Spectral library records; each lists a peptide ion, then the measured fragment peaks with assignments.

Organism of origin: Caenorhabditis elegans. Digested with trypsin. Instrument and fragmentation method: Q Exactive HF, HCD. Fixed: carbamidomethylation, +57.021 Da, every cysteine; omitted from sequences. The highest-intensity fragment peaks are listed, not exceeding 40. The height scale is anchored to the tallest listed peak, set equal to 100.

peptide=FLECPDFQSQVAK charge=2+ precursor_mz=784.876
1309.588,14
1020.537,18
1019.519,76 (y(9))
807.440,16 (y(7))
532.311,17 (y(5))
390.204,13 (b(3))
261.159,53 (b(2))
248.050,11
233.164,100 (a(2))
147.113,11 (y(1))
136.076,14
129.102,50 (y(1)-H2O)
120.081,69 (immonium F)
Probability correct: 0.99